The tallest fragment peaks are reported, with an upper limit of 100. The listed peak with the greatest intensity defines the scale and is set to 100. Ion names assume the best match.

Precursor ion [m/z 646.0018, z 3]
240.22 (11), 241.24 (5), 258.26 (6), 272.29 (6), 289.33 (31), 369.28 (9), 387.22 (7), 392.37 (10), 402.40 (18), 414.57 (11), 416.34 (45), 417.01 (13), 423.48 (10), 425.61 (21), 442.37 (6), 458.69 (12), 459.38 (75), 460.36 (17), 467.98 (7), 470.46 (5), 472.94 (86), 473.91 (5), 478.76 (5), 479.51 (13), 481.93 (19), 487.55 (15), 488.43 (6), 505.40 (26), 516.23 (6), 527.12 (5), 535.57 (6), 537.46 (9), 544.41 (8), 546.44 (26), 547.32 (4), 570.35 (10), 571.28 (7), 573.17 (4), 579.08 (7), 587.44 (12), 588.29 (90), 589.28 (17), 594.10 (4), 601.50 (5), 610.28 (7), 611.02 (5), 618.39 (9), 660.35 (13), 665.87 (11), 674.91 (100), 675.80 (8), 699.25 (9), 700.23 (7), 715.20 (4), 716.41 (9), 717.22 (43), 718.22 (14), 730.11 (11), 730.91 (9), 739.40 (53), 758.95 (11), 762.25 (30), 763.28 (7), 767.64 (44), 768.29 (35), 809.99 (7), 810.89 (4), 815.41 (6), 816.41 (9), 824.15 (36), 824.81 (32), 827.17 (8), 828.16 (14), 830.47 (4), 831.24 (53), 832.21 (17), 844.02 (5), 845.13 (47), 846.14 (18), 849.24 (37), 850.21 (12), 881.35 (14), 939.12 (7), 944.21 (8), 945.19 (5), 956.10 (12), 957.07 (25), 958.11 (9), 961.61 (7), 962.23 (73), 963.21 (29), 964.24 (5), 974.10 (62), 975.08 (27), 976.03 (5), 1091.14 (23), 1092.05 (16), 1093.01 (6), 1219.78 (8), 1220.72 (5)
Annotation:
  423.48 y7^2
  459.38 y4
  460.36 y4 iso1
  487.55 y8^2
  544.41 y9^2
  546.44 b7^2
  588.29 y5
  589.28 y5 iso1
  610.28 b8^2
  665.87 b9-H2O^2
  674.91 b9^2
  699.25 y6-H2O
  716.41 y12^2
  717.22 y6
  718.22 y6 iso1
  739.40 b10^2
  758.95 b11-H2O^2
  762.25 b4
  763.28 b4 iso1
  767.64 b11^2
  824.15 b12^2
  831.24 b5-H2O
  832.21 b5-H2O iso1
  845.13 y7
  846.14 y7 iso1
  849.24 b5
  850.21 b5 iso1
  881.35 b13^2
  962.23 b6
  963.21 b6 iso1
  974.10 y8
  975.08 y8 iso1
Proposed peptides: {"(+304.21)-SIEQSIEQEEGLNR": "99%"}
Mods: an iTRAQ 8-plex tag on the N-terminus
Calculated mass: 1934.9852 Da
Error: -0.8 ppm
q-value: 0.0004
Observed mass: 1934.984 Da

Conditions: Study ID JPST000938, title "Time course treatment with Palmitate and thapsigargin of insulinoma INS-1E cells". The biological source of the sample is Rattus rattus. Experimental condition: material: INS-1E insulinoma cells; strain: INS-1E. Proteins were cut into peptides with trypsin. Spectra were acquired by CID fragmentation; the instrument was LTQ Orbitrap Velos. Fragment masses are of low resolution, good to about 0.5 m/z.